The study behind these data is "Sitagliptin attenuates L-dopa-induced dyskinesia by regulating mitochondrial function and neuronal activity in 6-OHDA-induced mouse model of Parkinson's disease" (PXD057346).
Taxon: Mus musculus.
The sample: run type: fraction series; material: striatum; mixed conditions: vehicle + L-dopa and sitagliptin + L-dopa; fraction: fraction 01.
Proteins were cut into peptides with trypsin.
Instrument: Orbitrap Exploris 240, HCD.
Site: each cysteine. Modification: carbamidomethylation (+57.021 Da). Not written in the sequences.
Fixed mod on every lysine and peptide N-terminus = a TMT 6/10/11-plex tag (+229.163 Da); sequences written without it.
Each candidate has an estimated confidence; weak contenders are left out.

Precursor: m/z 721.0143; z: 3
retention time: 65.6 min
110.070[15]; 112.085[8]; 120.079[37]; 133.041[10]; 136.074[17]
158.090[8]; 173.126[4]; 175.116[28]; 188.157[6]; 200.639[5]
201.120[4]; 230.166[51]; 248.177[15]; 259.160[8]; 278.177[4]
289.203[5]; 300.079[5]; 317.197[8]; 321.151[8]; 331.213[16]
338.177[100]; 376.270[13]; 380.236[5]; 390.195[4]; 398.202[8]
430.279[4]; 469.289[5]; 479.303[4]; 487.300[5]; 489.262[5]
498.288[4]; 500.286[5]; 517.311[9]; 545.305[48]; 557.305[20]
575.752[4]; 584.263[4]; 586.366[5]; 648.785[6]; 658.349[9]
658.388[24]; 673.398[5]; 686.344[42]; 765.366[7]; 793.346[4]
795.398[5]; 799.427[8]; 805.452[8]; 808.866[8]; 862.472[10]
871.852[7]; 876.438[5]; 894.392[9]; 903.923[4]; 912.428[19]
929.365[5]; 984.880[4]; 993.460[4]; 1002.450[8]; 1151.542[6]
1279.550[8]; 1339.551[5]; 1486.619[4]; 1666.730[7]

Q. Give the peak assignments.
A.
mz,ion
175.116,y1+
338.177,y2+
808.866,y13++
317.197,b1+
430.279,b2+
545.305,b3+
658.388,b4+
805.452,b5+
862.472,b6+
1151.542,b8+
912.428,b14++
158.090,y1-NH3+
321.151,y2-NH3+
793.346,y6-NH3+
894.392,y7-NH3+
993.460,y8-NH3+
1339.551,y11-NH3+
1486.619,y12-NH3+
903.923,b14-NH3++
289.203,a1+
517.311,a3+
173.126,internal-VT-CO
201.120,internal-VT
489.262,internal-LDLF
112.085,imm(R-NH3)
120.079,imm(F)
133.041,imm(C(cam))
136.074,imm(Y)
230.166,cleaved tag

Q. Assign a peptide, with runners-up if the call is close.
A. SLDLFGCEVTNRSDYR
ID confidence: 99%

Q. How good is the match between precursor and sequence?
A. Theoretical m/z 721.0230; mass error -12.1 ppm.

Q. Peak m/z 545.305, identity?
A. The m/z 545.305 peak is b3+, meaning the first 3 residues (SLD), charge 1+.

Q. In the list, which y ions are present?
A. y1, y2 and y13.